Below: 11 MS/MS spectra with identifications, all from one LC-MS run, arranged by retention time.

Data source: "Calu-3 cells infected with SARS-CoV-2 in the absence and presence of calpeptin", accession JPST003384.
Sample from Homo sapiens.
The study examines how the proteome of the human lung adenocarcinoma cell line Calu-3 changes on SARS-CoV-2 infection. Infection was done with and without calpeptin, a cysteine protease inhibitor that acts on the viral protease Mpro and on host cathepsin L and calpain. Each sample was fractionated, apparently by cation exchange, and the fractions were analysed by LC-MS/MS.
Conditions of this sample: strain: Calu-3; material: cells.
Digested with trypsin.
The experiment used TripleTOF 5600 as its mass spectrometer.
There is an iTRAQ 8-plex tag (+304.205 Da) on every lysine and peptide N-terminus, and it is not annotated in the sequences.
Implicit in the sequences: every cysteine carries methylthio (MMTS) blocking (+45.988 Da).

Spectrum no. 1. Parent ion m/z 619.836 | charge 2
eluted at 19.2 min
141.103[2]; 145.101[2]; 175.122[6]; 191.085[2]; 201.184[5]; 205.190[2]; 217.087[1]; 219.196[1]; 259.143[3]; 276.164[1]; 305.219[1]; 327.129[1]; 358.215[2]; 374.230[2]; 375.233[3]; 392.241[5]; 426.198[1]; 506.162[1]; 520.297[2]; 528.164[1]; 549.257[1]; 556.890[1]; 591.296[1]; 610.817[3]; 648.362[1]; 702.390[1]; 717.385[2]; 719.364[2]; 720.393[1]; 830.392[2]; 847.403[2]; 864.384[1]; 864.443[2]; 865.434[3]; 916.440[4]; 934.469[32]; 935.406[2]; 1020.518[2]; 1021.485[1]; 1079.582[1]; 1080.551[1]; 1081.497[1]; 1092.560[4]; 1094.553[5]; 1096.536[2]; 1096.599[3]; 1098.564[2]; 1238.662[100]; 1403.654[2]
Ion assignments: 175.12 y1+, 259.14 y2-NH3+, 276.16 y2+, 358.22 y3-NH3+, 375.23 y3+, 392.24 b1+, 520.30 b2+, 648.36 b3+, 717.39 b4-H2O+, 719.36 y6+, 830.39 y7-NH3+, 847.40 b5-NH3+, 864.44 b5+, 1238.66 prec+
Shortlist:
1) SQQSEVTR (90%)

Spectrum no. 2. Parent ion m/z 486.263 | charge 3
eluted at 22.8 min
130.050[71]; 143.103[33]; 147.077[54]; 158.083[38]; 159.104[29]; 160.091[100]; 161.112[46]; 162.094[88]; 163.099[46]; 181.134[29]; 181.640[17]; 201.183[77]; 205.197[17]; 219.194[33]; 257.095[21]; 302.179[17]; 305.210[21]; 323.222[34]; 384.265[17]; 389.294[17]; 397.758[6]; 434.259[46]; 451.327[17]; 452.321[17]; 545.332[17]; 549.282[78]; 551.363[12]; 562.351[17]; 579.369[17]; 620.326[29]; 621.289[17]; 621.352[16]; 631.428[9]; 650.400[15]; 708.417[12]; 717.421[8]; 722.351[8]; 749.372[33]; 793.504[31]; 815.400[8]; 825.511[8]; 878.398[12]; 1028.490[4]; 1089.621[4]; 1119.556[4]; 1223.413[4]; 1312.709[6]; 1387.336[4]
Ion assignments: 130.05 y1-NH3+, 147.08 y1+, 434.26 b1+, 549.28 b2+, 562.35 y2-NH3+, 579.37 y2+, 620.33 b3+, 708.42 y3+, 749.37 b4+, 878.40 b5+
Shortlist:
1) EDAEEKQ (99%)

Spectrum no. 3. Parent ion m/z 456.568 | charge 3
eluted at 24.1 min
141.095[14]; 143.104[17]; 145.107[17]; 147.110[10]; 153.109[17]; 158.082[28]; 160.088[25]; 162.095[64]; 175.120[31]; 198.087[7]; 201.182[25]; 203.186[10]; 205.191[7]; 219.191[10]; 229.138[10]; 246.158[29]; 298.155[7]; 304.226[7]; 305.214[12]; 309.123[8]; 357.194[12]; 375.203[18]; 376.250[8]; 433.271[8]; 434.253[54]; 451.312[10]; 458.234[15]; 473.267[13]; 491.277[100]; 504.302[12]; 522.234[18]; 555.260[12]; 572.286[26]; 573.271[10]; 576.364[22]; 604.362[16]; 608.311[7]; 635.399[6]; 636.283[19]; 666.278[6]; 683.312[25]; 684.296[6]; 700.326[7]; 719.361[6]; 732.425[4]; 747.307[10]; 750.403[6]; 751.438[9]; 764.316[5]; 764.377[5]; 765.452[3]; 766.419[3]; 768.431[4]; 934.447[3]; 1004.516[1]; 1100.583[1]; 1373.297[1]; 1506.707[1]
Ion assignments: 175.12 y1+, 246.16 y2+, 305.21 whole tag, 357.19 y3-H2O+, 375.20 y3+, 434.25 b1+, 473.27 b2-H2O+, 491.28 b2+, 522.23 y4+, 572.29 y5-CH4SO+, 576.36 a3+, 604.36 b3+, 636.28 y5+, 732.43 b4+, 747.31 y6-NH3+, 934.45 y8+
Shortlist:
1) EGLQNM[Oxidation]EAR (99%)

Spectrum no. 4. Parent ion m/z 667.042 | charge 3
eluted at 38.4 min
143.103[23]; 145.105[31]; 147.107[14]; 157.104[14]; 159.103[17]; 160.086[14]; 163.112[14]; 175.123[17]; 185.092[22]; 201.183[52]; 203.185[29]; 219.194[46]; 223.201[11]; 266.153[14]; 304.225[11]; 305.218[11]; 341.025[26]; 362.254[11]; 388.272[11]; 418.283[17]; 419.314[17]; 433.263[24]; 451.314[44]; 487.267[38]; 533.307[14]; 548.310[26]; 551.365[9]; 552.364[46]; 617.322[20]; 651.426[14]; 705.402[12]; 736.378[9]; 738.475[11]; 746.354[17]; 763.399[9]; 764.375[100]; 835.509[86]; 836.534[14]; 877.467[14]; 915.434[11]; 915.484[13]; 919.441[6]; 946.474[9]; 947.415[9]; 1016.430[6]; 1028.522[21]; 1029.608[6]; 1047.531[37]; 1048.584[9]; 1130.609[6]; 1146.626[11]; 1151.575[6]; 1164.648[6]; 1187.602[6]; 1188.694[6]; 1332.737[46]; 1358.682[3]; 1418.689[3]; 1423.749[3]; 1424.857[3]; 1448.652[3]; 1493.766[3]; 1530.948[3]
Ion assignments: 433.26 b2+, 451.31 y1+, 552.36 y2+, 617.32 b4-H2O+, 651.43 y3+, 736.38 a5+, 738.48 y4+, 746.35 b5-H2O+, 764.38 b5+, 835.51 y5+, 877.47 b6+, 946.47 b7-H2O+, 1047.53 b8-H2O+
Shortlist:
1) GADSELSTVPSVTK (99%)

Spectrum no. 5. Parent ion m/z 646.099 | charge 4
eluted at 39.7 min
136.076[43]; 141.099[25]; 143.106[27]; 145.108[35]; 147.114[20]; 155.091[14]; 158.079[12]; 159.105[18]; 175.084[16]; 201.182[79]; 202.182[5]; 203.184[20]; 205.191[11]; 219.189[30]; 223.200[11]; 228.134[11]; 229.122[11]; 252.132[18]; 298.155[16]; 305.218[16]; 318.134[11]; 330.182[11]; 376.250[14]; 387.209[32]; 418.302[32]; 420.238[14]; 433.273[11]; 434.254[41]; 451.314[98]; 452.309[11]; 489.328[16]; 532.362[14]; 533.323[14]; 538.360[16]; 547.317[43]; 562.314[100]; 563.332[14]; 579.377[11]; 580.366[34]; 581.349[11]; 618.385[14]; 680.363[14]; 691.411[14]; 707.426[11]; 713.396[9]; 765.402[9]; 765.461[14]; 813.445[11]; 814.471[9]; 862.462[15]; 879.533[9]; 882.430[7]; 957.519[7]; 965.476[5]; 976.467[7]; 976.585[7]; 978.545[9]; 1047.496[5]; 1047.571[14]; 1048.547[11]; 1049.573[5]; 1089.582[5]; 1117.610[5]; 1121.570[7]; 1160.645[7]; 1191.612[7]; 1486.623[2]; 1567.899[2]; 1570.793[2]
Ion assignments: 136.08 imm Y, 252.13 int. PPG, 434.25 b1+, 451.31 y1+, 562.31 b2+, 563.33 y2-NH3+, 580.37 y2+, 813.45 b5+, 862.46 y5-NH3+, 978.55 y6+, 1089.58 y7-NH3+, 1160.65 b8+
Shortlist:
1) EQPPGYAIDTVQVNGQEK (90%)

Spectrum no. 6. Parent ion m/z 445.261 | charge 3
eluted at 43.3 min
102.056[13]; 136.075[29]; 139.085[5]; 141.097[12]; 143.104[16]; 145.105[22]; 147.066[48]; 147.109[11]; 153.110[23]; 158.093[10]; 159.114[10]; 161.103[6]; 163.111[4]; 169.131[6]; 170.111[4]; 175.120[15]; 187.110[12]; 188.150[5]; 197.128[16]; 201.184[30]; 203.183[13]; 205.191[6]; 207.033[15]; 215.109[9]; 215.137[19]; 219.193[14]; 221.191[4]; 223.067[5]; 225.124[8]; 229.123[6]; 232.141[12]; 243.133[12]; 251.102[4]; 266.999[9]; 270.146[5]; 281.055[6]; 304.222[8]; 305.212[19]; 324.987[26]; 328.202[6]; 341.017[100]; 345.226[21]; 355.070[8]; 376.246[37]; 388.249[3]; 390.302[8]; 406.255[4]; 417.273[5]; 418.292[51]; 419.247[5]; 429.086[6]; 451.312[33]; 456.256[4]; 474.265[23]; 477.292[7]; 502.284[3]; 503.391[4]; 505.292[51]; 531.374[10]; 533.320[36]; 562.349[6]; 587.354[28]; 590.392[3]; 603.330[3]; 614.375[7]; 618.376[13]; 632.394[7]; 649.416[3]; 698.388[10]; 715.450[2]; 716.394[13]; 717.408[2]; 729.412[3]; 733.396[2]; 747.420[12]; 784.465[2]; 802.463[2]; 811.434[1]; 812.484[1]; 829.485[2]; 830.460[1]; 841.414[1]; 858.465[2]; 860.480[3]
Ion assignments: 102.06 imm E, 158.09 y1-NH3+, 175.12 y1+, 229.12 y4-NH3++, 232.14 y2+, 305.21 whole tag, 328.20 y3-NH3+, 345.23 y3+, 376.25 b1+, 456.26 y4-H2O+, 474.27 y4+, 477.29 a2+, 505.29 b2+, 587.35 y5+, 618.38 b3+, 698.39 y6-H2O+, 716.39 y6+, 729.41 b4-H2O+, 747.42 b4+, 829.49 y7+
Shortlist:
1) AELELELGR (99%)

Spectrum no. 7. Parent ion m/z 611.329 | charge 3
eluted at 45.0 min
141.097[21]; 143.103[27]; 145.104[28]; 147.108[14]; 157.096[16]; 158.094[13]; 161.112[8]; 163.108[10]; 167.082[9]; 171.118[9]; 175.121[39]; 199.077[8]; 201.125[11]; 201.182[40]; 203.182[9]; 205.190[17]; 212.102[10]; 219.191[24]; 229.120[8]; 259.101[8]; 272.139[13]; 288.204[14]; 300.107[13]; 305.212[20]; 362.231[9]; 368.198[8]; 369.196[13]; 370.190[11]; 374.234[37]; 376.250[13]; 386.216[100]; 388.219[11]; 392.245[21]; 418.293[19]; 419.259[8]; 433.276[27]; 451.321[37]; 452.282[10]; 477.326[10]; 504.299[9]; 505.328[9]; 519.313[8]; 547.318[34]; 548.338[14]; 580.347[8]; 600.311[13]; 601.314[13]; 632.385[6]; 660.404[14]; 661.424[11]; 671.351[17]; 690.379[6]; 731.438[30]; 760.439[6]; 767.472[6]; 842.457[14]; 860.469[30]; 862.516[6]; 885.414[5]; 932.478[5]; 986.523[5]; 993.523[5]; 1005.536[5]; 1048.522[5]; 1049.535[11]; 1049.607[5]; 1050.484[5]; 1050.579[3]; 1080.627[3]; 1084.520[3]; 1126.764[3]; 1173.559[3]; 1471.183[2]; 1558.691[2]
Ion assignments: 158.09 y1-NH3+, 175.12 y1+, 272.14 y2-NH3+, 305.21 whole tag, 386.22 y3+, 433.28 b1+, 519.31 a2+, 547.32 b2+, 600.31 y5+, 660.40 b3+, 671.35 y6+, 731.44 b4+, 842.46 b5-H2O+, 860.47 b5+, 1048.52 b7+, 1084.52 y10-NH3+
Shortlist:
1) QNLAEMGLAVDPNR (99%)

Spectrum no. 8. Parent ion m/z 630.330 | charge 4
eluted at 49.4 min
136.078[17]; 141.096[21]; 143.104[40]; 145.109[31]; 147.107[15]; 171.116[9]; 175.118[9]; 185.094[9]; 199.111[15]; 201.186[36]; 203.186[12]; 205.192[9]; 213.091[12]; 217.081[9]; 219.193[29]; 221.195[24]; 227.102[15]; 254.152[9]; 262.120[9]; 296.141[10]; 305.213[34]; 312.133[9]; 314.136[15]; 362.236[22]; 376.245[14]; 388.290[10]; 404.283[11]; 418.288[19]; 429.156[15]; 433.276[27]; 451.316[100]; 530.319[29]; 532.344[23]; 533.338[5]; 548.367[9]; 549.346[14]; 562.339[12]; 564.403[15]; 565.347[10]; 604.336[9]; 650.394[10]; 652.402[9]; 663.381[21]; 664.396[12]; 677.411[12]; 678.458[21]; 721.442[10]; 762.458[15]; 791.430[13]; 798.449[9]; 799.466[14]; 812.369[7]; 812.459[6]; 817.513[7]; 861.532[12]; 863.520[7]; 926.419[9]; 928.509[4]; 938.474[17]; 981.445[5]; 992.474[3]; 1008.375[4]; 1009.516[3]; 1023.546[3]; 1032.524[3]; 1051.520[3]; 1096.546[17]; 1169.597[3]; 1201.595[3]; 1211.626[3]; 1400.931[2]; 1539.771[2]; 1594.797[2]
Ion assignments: 136.08 imm Y, 254.15 int. PVG, 305.21 whole tag, 433.28 b1+, 451.32 y1+, 532.34 b2+, 562.34 y2-NH3+, 663.38 b3+, 762.46 b4+, 861.53 b5+
Shortlist:
1) QVMVVPVGPTCDEYAQK (90%)

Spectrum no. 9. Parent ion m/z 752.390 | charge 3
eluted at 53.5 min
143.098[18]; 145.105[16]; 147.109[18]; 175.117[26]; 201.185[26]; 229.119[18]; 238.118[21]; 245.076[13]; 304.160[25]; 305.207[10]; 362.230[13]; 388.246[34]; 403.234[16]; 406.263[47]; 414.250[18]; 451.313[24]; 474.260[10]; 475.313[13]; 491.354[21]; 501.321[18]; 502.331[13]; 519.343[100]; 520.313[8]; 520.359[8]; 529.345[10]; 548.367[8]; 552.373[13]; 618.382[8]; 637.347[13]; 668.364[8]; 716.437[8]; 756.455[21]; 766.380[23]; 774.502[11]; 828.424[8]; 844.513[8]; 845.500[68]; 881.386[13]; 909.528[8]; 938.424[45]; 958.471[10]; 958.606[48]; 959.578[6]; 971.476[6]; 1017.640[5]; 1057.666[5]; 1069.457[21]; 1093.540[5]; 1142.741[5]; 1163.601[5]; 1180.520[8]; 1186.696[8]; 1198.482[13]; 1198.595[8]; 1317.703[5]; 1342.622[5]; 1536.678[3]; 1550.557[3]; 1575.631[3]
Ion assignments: 175.12 y1+, 229.12 int. VE, 245.08 int. DE, 304.16 y2+, 403.23 y3+, 406.26 b1+, 474.26 y4+, 491.35 a2+, 519.34 b2+, 756.46 b5-H2O+, 766.38 y6+, 845.50 b6+, 881.39 y7+, 938.42 y8+, 958.61 b7+, 1057.67 b8+, 1069.46 y9+, 1186.70 b9+, 1198.48 y10+
Shortlist:
1) TIPGTALVEMGDEYAVER (99%)

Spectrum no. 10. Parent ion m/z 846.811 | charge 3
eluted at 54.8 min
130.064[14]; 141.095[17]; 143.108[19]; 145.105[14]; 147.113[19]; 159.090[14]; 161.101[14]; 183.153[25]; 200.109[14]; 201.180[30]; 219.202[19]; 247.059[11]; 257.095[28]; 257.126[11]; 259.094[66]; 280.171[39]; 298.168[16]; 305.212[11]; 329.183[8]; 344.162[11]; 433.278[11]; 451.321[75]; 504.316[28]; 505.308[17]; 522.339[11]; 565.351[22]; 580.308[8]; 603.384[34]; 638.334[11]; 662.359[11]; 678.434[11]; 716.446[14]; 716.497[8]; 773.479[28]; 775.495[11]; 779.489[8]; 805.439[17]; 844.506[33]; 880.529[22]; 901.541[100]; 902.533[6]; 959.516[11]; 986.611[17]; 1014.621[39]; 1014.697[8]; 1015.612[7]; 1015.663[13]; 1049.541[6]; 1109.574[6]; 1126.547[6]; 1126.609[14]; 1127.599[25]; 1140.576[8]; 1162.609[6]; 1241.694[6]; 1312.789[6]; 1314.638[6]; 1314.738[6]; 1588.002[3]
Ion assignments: 305.21 whole tag, 329.18 int. TIN, 433.28 b1+, 451.32 y1+, 504.32 b2+, 565.35 y2+, 603.38 b3+, 678.43 y3+, 773.48 b5+, 779.49 y4+, 844.51 b6+, 880.53 y5+, 901.54 b7+, 959.52 y16-H2O++, 1014.62 b8+, 1109.57 y7-NH3+, 1126.61 y7+
Shortlist:
1) QAVLGAGLPISTPCTTINK (99%)

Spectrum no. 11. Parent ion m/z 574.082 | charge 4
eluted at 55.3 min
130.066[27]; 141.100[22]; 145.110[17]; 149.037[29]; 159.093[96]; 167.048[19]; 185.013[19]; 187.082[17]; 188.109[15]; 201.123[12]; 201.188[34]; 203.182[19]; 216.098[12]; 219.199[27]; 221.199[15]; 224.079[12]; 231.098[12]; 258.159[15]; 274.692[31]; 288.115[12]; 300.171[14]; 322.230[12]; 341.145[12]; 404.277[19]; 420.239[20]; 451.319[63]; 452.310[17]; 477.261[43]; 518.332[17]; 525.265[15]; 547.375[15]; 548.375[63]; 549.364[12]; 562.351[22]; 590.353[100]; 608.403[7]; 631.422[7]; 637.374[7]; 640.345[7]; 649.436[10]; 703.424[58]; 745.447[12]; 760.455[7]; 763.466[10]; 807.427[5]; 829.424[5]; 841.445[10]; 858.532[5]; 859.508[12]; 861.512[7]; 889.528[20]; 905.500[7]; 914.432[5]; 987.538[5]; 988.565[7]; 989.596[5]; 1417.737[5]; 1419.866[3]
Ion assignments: 274.69 y2++, 404.28 b1+, 451.32 y1+, 548.38 y2+, 562.35 a3+, 590.35 b3+, 905.50 b6+
Shortlist:
1) VEGTDVTGIEEVVIPK (90%)